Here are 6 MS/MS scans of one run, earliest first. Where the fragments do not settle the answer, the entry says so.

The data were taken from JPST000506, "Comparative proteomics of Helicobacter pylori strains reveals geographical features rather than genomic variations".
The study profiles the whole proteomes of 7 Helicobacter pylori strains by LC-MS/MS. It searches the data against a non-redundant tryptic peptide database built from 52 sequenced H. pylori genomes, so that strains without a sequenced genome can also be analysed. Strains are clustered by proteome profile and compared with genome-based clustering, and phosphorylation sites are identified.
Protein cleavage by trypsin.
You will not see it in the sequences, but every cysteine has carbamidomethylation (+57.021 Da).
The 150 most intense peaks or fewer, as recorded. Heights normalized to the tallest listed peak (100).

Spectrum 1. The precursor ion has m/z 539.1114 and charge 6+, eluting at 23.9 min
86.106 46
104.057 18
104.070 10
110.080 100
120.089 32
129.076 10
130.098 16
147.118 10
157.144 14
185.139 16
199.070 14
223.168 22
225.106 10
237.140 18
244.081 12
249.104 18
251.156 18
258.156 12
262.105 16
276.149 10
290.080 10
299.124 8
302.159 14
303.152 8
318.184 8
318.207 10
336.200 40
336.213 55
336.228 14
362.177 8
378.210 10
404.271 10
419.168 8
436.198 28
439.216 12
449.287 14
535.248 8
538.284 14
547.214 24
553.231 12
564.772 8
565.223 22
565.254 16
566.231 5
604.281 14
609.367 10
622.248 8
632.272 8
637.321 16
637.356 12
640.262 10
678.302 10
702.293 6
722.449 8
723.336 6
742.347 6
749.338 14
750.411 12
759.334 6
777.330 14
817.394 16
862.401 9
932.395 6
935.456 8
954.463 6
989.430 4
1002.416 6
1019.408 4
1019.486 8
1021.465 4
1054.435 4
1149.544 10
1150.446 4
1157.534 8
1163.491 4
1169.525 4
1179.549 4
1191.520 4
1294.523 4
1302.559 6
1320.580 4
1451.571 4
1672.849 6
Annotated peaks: y(2) +EK 276.149; y(4) +EC 565.223; y(5) +L 678.302; y(6) +A 749.338; b(3) +VVH 336.200; b(4) +L 449.287; b(6) +MG 637.356; b(7) +L 750.411; y(3)-NH3 419.168; y(4)-H2O 547.214; b(3)-H2O 318.184; b(12)-H2O 1179.549; y(4) iso1 566.231
Putative IDs: {"VVHLMGLMSDGGVHSHIEHFIALALECEK": "low, 60%", "another sequence or form": "low, 40%"}
Observed mass: 3228.625 Da

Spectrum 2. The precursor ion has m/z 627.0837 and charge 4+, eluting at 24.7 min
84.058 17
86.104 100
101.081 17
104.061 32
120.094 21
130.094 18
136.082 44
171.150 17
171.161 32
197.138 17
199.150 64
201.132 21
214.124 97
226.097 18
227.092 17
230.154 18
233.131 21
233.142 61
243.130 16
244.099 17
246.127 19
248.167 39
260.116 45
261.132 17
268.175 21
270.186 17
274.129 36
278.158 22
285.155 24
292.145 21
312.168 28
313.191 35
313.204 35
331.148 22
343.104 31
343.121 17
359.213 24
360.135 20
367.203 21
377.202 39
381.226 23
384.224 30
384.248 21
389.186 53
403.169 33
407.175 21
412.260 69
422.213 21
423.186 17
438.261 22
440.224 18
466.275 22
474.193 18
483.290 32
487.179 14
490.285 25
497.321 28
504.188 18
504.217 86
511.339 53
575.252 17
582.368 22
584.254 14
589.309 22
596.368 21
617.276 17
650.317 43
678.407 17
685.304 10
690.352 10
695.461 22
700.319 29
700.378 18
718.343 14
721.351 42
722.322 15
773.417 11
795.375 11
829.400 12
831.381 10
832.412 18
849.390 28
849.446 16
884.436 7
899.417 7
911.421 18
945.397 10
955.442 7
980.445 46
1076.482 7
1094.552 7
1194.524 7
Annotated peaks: y(3) +ETK 377.202; y(4) +L 490.285; y(5) +C 650.317; y(6) +A 721.351; y(8) +MQ 980.445; b(4) 412.260; b(6) +VA 582.368; y(2)-H2O 230.154; b(7)-NH3 678.407; a(2) 171.150
Putative IDs: {"VVVNVALPYQDLTIMQACLETK": "high, 90%"}
Error: +1.5 ppm
Observed mass: 2504.306 Da
Order not fixed by the main ion series: V1-N4, V5-A6, L7-I14, M15-Q16, E20-K22

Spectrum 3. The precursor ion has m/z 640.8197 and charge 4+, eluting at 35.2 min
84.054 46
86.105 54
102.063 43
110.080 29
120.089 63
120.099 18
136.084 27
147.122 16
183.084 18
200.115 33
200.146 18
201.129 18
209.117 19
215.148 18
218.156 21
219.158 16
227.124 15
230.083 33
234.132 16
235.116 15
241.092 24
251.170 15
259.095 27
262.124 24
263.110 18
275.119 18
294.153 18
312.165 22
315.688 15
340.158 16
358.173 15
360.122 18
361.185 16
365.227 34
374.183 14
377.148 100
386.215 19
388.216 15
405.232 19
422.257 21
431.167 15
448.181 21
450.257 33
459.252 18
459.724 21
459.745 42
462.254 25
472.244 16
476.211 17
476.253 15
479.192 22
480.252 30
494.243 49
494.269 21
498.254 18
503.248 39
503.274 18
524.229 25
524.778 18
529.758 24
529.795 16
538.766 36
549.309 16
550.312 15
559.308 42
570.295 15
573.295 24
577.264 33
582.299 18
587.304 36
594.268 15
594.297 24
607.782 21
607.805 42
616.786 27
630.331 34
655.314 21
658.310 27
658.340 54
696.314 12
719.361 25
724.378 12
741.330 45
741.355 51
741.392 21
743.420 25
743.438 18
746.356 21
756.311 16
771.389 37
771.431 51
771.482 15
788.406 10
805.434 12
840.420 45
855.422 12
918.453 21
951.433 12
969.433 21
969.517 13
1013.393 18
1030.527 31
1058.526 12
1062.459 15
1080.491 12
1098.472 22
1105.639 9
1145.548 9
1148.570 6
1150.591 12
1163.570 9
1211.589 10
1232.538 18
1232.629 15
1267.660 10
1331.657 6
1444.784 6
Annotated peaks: y(4) 480.252; y(6) +FN 741.355; y(7) +V 840.420; y(10) +IEE 1211.589; b(5) 587.304; b(5)++ 294.153; b(6) +A 658.340; b(7) +I 771.431; b(7)++ 386.215; b(8) +M[Oxidation] 918.453; b(9)++ +S 503.248; b(10)++ +A 538.766; b(11) +S 1163.570; y(5)-NH3 577.264; y(9)-H2O 1080.491; b(9)-H2O++ 494.243; b(10)-H2O 1058.526; b(10)-H2O++ 529.758; b(11)-H2O 1145.548; b(12)-H2O++ 616.786; b(13)-H2O 1331.657; a(5) 559.308; internal-VFN 361.185; internal-NDFA 448.181; internal-VFND 476.211
Putative IDs: {"AQLHHAIM[Oxidation]SASSVIEEVFNDFAK": "moderate, 75%", "AQLHHAIMSSSSVIEEVFNDFAK": "very low, 15%"}
More than one sequence is compatible with the scan.
Observed mass: 2559.250 Da

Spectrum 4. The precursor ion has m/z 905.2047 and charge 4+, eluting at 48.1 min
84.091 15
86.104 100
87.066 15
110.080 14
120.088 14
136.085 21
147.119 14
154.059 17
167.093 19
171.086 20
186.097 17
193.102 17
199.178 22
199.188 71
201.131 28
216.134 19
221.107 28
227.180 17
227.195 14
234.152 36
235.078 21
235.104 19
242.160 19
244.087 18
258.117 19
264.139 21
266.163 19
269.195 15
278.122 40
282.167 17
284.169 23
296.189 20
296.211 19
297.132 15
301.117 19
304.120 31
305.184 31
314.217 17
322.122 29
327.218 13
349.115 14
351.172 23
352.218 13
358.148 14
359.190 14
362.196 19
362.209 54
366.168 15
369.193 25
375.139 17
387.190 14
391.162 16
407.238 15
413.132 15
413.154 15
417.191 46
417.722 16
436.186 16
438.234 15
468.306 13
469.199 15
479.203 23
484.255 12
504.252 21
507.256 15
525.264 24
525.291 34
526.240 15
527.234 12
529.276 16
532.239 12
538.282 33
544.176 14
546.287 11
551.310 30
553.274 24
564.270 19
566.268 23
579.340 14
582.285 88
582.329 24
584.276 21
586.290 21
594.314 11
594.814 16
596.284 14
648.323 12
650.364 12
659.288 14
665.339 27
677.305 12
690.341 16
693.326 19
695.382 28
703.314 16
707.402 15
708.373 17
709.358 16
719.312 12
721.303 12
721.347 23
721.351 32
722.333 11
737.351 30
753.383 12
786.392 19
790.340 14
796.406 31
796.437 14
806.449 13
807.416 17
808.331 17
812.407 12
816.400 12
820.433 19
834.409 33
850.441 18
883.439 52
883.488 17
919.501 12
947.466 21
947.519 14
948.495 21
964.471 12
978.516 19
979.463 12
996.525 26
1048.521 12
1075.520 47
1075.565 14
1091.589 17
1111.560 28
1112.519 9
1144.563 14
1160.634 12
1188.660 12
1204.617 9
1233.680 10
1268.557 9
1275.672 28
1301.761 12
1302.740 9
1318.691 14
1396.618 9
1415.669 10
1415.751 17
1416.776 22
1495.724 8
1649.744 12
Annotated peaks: y(3) +ASK 305.184; y(4) +G 362.209; y(5) +Y 525.264; y(6) +G 582.285; y(7) +L 695.382; y(8) +T 796.406; y(9) +S 883.439; y(10) +L 996.525; y(11) +D 1111.560; b(2) +II 227.180; y(2)-H2O 216.134; y(5)-H2O 507.256; y(6)-H2O 564.270; y(10)-H2O 978.516; a(2) 199.178
Putative IDs: {"IISM[Oxidation]SPPSSGGTHLIQILNVMENADLSTLGYGASK": "low, 50%", "IISMSPPSSGGTHLIQILNVM[Oxidation]ENADLSTLGYGASK": "low, 40%"}
The doubt is over which residue is modified.
Observed mass: 3616.790 Da

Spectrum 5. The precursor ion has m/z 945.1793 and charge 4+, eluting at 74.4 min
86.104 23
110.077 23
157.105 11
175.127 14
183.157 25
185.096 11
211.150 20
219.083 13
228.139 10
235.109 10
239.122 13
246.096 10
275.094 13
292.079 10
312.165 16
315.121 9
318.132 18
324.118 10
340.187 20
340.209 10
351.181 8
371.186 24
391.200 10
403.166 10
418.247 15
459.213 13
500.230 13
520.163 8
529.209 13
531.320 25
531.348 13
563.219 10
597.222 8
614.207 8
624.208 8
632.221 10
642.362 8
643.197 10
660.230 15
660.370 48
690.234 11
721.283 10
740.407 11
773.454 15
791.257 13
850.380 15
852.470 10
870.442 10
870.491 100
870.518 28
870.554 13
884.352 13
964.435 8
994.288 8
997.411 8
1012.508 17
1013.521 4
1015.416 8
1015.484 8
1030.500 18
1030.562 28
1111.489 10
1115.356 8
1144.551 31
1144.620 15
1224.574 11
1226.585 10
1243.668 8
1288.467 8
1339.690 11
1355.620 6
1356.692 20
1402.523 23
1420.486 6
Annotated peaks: y(4) 418.247; y(5) +L 531.320; y(6) +E 660.370; y(7) +I 773.454; y(8) +P 870.491; y(11) +VNC 1243.668; b(3) +TTD 318.132; b(5) +MN 563.219; y(6)-H2O 642.362; y(9)-H2O 1012.508; y(12)-NH3 1339.690; b(2)-H2O 185.096; b(6)-NH3 660.230; b(7)-NH3 791.257; internal-PIE 340.187; internal-YLN 391.200
Putative IDs: {"TTDMNNMCMFDGYTHYLNLVLVNCPIELSGVR": "high, 90%"}
Error: -6.6 ppm
Observed mass: 3776.688 Da
Order not fixed by the main ion series: T1-D3, M4-N5, N6-L21, V22-C24, S29-R32

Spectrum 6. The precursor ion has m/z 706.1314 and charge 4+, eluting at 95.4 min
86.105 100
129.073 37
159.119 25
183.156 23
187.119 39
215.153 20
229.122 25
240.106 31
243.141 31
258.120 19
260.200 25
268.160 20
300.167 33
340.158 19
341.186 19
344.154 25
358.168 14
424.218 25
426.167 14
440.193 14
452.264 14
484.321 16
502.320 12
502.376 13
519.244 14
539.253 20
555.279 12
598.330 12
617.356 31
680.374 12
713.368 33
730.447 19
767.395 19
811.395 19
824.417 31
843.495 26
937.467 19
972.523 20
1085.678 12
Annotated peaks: y(2) +LK 260.200; y(4) +LE 502.320; y(5) +D 617.356; y(6) +L 730.447; b(7) 767.395; b(8) +G 824.417; y(4)-H2O 484.321; b(4)-H2O 424.218; b(5)-H2O 539.253
Putative IDs: {"EQIADPLGISVEDAAAGVIELLDLELK": "low, 60%", "another sequence or form": "low, 40%"}
Observed mass: 2820.496 Da